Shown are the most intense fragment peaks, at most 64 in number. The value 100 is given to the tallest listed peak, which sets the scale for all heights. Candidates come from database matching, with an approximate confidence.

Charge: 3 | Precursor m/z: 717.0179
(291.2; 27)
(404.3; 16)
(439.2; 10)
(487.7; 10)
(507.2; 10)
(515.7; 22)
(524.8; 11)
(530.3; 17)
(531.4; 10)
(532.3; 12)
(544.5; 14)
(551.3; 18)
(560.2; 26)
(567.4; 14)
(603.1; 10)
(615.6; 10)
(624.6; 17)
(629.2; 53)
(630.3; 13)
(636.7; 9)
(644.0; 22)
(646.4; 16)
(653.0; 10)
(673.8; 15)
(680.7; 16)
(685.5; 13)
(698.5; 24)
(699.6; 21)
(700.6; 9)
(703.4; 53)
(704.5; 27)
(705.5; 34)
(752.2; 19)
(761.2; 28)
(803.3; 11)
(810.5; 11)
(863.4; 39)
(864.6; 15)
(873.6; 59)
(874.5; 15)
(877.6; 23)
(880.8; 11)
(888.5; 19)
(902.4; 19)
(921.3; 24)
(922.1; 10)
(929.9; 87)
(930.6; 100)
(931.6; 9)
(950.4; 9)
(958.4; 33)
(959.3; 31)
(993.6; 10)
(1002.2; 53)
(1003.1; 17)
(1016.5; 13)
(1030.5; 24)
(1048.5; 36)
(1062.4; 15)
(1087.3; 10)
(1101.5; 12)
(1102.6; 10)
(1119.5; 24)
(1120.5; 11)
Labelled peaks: y3 +GSK (291.2), y4 +I (404.3), y5 +Q (532.3), y6 +N (646.4), y7 +G (703.4), y8 +C(+57.02) (863.4), y10 +GQ (1048.5), y10^2 (524.8), y11 +A (1119.5), y11^2 (560.2), y12^2 +Q (624.6), y13^2 +V (673.8), y14^2 +C(+71.04) (761.2), y15^2 +V (810.5), b4 (530.3), b6 +VC(+71.04) (803.3), b7 +V (902.4), b8 +Q (1030.5), b9 +A (1101.5), b11^2 +GQ (644.0), b15^2 (873.6), b16^2 +I (929.9), b17^2 +G (958.4), b18^2 +S (1002.2), b8^2 or y10-18^2 (515.7), b9^2 or y11-18^2 (551.3), y7 13C (704.5), y11 13C (1120.5)
Matches: {"MREIVC(+71.04)VQAGQC(+57.02)GNQIGSK": 0.75, "other": 0.25}

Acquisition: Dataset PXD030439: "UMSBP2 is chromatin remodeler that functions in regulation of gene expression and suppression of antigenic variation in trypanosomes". Sampled organism(s): Trypanosoma brucei. Recorded for this sample: material: cell lysate; treatment: affinity pull-down with TbUMSBP2 bait; extract: high-salt eluate, SDS-PAGE gel band, tryptic digest. Digest: trypsin. Fragmentation: CID; instrument: LTQ Orbitrap. Low-resolution MS/MS; allow 0.5 m/z on fragment masses.